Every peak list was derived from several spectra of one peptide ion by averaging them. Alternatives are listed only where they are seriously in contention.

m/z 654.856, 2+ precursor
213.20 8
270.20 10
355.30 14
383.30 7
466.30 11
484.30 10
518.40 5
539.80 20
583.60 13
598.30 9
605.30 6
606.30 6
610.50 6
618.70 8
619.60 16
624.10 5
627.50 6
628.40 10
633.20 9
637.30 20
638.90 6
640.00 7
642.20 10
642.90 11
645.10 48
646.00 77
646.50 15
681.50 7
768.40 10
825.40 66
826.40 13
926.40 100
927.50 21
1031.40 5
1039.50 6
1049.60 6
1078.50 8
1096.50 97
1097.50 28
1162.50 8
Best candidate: IVGLTGSYEEIK
Reliability: 0.99
Other contenders: none found
PTMs: none; Matched intensity: 75%; Protein: Protein sco1 (sco1, O42899); Protein positions: 184-195; Species: Schizosaccharomyces pombe; Stretches of unproven order: none
Interpreted peaks:
926.40: y8
1096.50: y10
646.00: prec-H2O^2+
825.40: y7
1097.50: y10 13C
927.50: y8 13C
539.80: y10-H2O^2+
355.30: a4
826.40: y7 13C
466.30: b5-H2O
768.40: y6
270.20: b3
628.40: b7
484.30: b5
598.30: y11^2+
1078.50: y10-H2O
1162.50: b11
213.20: b2
383.30: b4
681.50: y5
1049.60: b10
610.50: b7-H2O
1039.50: y9
518.40: y4
1031.40: b10-H2O

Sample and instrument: Derived from Schizosaccharomyces pombe. The experiment used CID for fragmentation. Low-resolution MS/MS; allow 0.5 m/z on fragment masses.